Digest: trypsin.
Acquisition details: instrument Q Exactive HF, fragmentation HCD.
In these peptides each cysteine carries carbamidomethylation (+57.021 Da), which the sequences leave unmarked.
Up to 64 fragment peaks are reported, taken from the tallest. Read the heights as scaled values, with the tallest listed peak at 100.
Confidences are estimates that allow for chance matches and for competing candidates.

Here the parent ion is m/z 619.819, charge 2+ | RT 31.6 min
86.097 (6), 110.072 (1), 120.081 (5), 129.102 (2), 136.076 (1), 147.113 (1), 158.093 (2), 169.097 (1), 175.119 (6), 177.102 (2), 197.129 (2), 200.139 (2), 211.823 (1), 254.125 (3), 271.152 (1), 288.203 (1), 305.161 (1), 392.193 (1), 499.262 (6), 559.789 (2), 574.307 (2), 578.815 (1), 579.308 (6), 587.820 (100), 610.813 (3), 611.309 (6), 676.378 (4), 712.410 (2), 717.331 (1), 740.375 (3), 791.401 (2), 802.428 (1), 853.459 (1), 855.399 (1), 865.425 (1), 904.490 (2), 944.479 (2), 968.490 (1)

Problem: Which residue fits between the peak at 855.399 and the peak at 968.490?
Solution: The interval measures 113.091 and matches leucine or isoleucine (L/I), residue mass 113.084.

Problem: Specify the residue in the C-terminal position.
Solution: Arginine [R].

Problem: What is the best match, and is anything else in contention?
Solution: NRLDAM[Oxidation]ISFR - high

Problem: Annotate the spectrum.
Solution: {"imm. L/I": 86.097, "imm. F": 120.081, "y1-17": 158.093, "y1": 175.119, "b2-17": 254.125, "b2": 271.152, "y2-17": 305.161, "y3-17": 392.193, "b4": 499.262, "precursor-64^2+": 587.820, "precursor-18^2+": 610.813, "precursor-17^2+": 611.309, "y6-64": 676.378, "b6": 717.331, "y6": 740.375, "y7-64": 791.401, "b8-64": 853.459, "y7": 855.399, "y8-64": 904.490, "y8": 968.490}